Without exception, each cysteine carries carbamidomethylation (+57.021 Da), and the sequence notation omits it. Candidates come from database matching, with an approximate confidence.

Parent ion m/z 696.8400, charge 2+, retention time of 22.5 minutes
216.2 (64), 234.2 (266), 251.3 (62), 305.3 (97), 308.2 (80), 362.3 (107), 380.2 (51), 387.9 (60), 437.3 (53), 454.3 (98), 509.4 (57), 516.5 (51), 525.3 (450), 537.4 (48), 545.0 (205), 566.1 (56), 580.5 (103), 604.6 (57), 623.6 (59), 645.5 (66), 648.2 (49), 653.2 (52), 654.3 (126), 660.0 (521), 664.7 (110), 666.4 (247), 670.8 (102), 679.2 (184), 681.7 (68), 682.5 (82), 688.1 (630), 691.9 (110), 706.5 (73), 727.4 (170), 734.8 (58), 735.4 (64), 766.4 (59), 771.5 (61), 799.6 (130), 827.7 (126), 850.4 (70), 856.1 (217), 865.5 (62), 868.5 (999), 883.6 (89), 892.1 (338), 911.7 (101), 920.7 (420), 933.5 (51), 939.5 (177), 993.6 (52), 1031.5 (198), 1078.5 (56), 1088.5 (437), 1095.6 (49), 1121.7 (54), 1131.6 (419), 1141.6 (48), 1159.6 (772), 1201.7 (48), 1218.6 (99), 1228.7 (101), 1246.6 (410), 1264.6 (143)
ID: SPIRPDSDYGASK (99%)
PTMs: none | Share of listed intensity explained: 57% | Cleavages seen: 8 of 12 | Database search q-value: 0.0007 | Observed mass: 1391.665 Da | Order not fixed by the main ion series: S1-I3, P5-D6, S7-D8
Annotated peaks: 216.2 -> y2-H2O; 234.2 -> y2; 305.3 -> y3; 362.3 -> y4; 437.3 -> b4-NH3; 454.3 -> b4; 525.3 -> y5; 545.0 -> b10^2; 580.5 -> b11^2; 666.4 -> b6; 688.1 -> precursor-H2O^2; 727.4 -> y7; 735.4 -> b7-H2O; 850.4 -> b8-H2O; 868.5 -> b8; 939.5 -> y9; 1031.5 -> b9; 1078.5 -> y10-NH3; 1088.5 -> b10; 1095.6 -> y10; 1141.6 -> b11-H2O; 1159.6 -> b11; 1218.6 -> a12; 1228.7 -> b12-H2O; 1246.6 -> b12

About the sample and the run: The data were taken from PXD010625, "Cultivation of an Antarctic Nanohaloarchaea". Sample details: run type: fraction series; organism: Candidatus Nanohaloarchaeum antarcticus with Halorubrum lacusprofundi (enrichment co-culture); material: cells (whole cell protein extract); extract: SDS-PAGE gel slice, in-gel trypsin digest; fraction: gel slice below 52 kDa. Proteins were proteolysed with trypsin. Measurements were performed with Orbitrap Fusion Lumos as the instrument. Low-resolution MS/MS; allow 0.5 m/z on fragment masses.